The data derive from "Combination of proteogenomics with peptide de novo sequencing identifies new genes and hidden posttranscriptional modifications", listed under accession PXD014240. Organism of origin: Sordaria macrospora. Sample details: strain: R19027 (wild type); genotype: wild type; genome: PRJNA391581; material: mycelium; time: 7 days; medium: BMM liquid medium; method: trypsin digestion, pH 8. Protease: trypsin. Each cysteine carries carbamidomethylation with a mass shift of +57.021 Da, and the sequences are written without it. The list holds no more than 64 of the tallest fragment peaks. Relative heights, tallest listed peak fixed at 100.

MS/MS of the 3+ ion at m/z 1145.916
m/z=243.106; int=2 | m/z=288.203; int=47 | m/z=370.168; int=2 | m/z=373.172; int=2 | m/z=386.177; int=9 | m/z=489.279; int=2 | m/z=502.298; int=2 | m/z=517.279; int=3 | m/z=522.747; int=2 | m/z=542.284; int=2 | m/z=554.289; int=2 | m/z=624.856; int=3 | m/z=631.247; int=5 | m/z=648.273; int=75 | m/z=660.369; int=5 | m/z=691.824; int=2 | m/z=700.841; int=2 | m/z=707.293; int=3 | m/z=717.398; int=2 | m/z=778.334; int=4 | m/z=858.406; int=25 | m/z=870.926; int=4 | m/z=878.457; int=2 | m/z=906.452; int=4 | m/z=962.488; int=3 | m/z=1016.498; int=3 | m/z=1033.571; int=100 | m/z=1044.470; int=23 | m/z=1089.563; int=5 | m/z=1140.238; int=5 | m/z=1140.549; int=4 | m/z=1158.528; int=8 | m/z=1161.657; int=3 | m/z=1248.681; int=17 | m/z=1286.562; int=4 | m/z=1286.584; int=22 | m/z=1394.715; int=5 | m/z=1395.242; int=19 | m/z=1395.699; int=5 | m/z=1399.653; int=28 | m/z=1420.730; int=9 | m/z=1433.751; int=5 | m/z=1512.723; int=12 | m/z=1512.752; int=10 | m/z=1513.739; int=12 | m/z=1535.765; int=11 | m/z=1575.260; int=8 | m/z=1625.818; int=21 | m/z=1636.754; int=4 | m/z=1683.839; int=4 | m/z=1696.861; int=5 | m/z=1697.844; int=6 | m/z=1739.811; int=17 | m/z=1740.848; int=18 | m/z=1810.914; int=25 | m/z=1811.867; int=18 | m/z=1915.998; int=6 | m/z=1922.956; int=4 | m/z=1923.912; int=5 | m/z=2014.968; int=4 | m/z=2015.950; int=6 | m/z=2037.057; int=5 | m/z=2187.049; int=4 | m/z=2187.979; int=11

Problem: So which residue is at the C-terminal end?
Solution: R, arginine.

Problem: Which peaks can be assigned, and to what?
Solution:
* 288.203 = y2
* 502.298 = y4
* 660.369 = y6
* 1033.571 = y9
* 517.279 = y9^2
* 1161.657 = y10
* 1248.681 = y11
* 624.856 = y11^2
* 1420.730 = y13
* 1535.765 = y14
* 1810.914 = y17
* 962.488 = y18^2
* 2037.057 = y19
* 1394.715 = y25^2
* 386.177 = b3
* 648.273 = b5
* 373.172 = b6^2
* 858.406 = b7
* 1044.470 = b8
* 522.747 = b8^2
* 1158.528 = b9
* 1286.584 = b10
* 1399.653 = b11
* 1512.752 = b12
* 1625.818 = b13
* 1696.861 = b14
* 631.247 = b5-NH3
* 691.824 = b11-NH3^2
* 1140.238 = prec-NH3^3
* 243.106 = internal-NQ

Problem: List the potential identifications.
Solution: RNDFDPLWNQLLIAGFDGDSKPYLASVDLR
Confidence in the match: very strong

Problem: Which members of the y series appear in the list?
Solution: y2, y4, y6, y9, y10, y11, y13, y14, y17, y18, y19 and y25.

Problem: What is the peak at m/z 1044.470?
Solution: m/z 1044.470 is due to b8, that is, the first 8 residues (RNDFDPLW), charge 1+.

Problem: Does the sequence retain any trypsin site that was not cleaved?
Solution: Cleavage did not occur after R1; the total is 1.

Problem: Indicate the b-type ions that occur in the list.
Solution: b3, b5, b6, b7, b8, b9, b10, b11, b12, b13 and b14.